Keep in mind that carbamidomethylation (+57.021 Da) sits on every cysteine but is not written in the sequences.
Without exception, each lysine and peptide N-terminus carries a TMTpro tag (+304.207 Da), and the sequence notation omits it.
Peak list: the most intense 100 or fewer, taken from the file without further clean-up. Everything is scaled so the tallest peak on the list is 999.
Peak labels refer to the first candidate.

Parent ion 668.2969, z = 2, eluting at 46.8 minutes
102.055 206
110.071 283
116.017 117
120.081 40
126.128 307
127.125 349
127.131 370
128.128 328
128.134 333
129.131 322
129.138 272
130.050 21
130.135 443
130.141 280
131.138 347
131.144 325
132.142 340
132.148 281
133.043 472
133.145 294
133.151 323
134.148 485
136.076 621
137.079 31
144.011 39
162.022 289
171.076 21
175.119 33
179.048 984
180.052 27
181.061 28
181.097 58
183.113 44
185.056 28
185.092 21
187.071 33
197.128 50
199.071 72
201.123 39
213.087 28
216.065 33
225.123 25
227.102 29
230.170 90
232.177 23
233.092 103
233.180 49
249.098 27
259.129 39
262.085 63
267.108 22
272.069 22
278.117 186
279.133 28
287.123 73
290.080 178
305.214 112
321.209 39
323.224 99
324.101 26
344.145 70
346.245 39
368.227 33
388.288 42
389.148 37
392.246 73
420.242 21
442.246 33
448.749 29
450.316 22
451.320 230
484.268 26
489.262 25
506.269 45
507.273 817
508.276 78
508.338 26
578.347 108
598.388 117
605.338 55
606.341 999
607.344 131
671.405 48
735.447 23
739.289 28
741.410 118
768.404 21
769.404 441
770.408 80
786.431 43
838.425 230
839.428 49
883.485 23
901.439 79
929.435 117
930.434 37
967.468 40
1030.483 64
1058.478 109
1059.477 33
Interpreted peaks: y1+ (179.048), y2+ (278.117), b1+ (392.246), b2+ (507.273), b3+ (606.341), b4+ (769.404), b5+ (929.435), b6+ (1058.478), y3-H2O+ (389.148), b2-H2O+ (489.262), a3+ (578.347), a4+ (741.410), a5+ (901.439), a6+ (1030.483), internal-CE-CO (262.085), internal-CE-H2O (272.069), internal-CE (290.080), internal-YC (324.101), immonium E (102.055), immonium C(cam) (133.043), immonium Y (136.076), whole tag (305.214), reporter (126.128), reporter (127.125), reporter (127.131), reporter (128.128), reporter (128.134), reporter (129.131), reporter (129.138), reporter (130.135), reporter (130.141), reporter (131.138), reporter (131.144), reporter (132.142), reporter (132.148), reporter (133.145), reporter (133.151), reporter (134.148), immonium Y M+1 (137.079), y1+ M+1 (180.052), b2+ M+1 (508.276), b3+ M+1 (607.344), b4+ M+1 (770.408), b5+ M+1 (930.434), b6+ M+1 (1059.477)
Plausible peptides:
1. SDVYCEVC [firm, 99%]
Chemical formula: C49[13C]7H87N11[15N]2O20S2; Share of listed intensity explained: 78%; Protein: Prosaposin (PSAP, P07602); Protein positions: 311-318; Protein's organism: Homo sapiens; Neutral mass: 1334.579 Da

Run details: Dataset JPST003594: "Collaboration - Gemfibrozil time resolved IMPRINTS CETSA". Sample species: Homo sapiens. Sample details: strain: PC3; fraction: 18. Protein cleavage by trypsin. MS instrument: Q Exactive | fragmentation: HCD.